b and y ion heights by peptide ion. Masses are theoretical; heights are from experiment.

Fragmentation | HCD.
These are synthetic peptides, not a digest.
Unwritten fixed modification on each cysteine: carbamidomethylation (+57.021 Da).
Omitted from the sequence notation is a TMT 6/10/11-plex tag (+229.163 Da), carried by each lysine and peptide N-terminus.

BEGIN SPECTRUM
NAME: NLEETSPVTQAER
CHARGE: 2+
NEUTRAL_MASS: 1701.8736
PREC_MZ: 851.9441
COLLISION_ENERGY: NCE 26
peak_mz | int | ion
1528.769 | 43 | b12
1399.727 | 8 | b11
1359.675 | 39 | y12
1328.690 | 15 | b10
1246.591 | 52 | y11
1200.631 | 16 | b9
1117.548 | 56 | y10
1099.583 | 43 | b8
1000.515 | 4 | b7
988.506 | 66 | y9
903.462 | 78 | b6
887.458 | 40 | y8
816.430 | 49 | b5
800.426 | 55 | y7
715.382 | 75 | b4
703.373 | 3 | y6
604.305 | 15 | y5
586.340 | 81 | b3
503.257 | 11 | y4
457.297 | 64 | b2
375.199 | 12 | y3
344.213 | 84 | b1
304.162 | 6 | y2
175.119 | 100 | y1
END SPECTRUM

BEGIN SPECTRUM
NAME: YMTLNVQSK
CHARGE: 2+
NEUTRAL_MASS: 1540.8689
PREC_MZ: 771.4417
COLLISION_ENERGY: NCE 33
peak_mz | int | ion
1166.608 | 6 | b8
1149.650 | 23 | y8
1079.576 | 15 | b7
1018.609 | 24 | y7
951.517 | 23 | b6
917.562 | 19 | y6
852.449 | 38 | b5
804.478 | 39 | y5
738.406 | 32 | b4
690.435 | 27 | y4
625.322 | 48 | b3
591.366 | 58 | y3
575.329 | 2 | y8++
524.274 | 55 | b2
463.308 | 65 | y2
393.234 | 100 | b1
376.276 | 49 | y1
END SPECTRUM

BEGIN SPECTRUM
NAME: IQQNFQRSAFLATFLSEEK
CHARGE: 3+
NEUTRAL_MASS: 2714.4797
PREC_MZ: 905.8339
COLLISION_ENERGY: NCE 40
peak_mz | int | ion
1571.852 | 4 | y12
1562.864 | 4 | b11
1484.820 | 3 | y11
1449.780 | 8 | b10
1413.783 | 4 | y10
1302.712 | 5 | b9
1266.714 | 10 | y9
1231.674 | 4 | b8
1187.124 | 10 | y18++
1170.613 | 5 | b18++
1153.630 | 29 | y8
1144.642 | 5 | b7
1123.094 | 3 | y17++
1106.092 | 5 | b17++
1082.593 | 33 | y7
1059.065 | 3 | y16++
1041.570 | 6 | b16++
1002.044 | 3 | y15++
998.054 | 11 | b15++
988.541 | 29 | b6
981.545 | 30 | y6
941.512 | 14 | b14++
928.509 | 9 | y14++
867.978 | 39 | b13++
864.480 | 3 | y13++
860.483 | 41 | b5
834.477 | 52 | y5
817.454 | 49 | b12++
781.936 | 36 | b11++
725.394 | 52 | b10++
721.393 | 100 | y4
713.414 | 49 | b4
651.859 | 25 | b9++
634.361 | 44 | y3
616.341 | 16 | b8++
599.371 | 26 | b3
572.825 | 12 | b7++
505.318 | 58 | y2
471.313 | 46 | b2
376.276 | 96 | y1
343.254 | 88 | b1
END SPECTRUM